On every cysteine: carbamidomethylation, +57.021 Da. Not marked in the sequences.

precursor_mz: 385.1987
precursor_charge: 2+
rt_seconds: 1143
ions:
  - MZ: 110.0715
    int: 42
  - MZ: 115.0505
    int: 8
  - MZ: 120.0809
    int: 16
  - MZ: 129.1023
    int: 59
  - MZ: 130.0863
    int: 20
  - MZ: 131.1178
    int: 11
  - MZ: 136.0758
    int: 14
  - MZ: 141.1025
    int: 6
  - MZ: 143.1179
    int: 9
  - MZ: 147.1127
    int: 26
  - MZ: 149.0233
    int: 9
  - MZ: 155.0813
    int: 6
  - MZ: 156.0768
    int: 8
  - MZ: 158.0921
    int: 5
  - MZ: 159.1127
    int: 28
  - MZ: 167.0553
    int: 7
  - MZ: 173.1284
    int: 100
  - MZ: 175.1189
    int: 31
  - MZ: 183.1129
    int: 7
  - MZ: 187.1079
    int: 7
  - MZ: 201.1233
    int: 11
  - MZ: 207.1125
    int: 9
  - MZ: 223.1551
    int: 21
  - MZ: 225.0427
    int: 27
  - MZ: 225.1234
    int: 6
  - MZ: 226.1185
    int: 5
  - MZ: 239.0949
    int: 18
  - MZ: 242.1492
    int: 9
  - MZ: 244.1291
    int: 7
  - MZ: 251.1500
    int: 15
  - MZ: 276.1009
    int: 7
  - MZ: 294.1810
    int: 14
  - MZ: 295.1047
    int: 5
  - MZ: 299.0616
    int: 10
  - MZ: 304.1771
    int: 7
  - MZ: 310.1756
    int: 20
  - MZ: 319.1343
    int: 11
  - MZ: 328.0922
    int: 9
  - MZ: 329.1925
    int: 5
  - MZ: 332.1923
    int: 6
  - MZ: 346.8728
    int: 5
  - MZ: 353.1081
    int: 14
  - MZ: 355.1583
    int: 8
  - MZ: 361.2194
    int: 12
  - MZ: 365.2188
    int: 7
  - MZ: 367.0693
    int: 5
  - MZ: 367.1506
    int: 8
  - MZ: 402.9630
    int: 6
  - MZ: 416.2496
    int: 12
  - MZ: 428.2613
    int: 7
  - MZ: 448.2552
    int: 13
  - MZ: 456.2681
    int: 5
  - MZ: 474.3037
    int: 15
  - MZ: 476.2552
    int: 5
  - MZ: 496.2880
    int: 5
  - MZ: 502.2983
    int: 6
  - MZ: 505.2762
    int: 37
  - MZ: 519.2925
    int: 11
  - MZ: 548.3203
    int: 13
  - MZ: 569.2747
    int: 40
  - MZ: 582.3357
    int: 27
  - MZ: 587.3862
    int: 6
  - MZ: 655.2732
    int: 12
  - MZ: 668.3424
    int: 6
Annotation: 173.1284 = a2; 129.1023 = y1-H2O; 569.2747 = y5; 505.2762 = y5-CH4SO; 147.1127 = y1; 130.0863 = y1-NH3; 120.0809 = imm. F; 294.1810 = y2; 448.2552 = y4-CH4SO; 201.1233 = b2; 276.1009 = internal GM[Oxidation]A; 365.2188 = y3; 183.1129 = b2-H2O; 668.3424 = y6
Best hit: TVGM[Oxidation]AFK
Match confidence: confident
Could also be: none in contention
Theoretical neutral mass: 768.3840 Da
Mass error: -1.5 ppm
Matched intensity: 39%
Backbone bonds with an ion: 5 of 6
Protein's organism: Phaffia rhodozyma
Observed mass: 768.383 Da
Stretches of unproven order: G3-M4

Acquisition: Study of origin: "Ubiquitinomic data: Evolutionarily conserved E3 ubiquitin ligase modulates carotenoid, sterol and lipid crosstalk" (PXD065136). organism=Phaffia rhodozyma. Sample conditions: strain: CBS 6938; material: cells; time: 12 h culture; extract: K-ε-GG ubiquitin remnant peptide enrichment. Digestion was done with trypsin. Fragmentation was carried out by HCD, with Q Exactive HF-X as the instrument.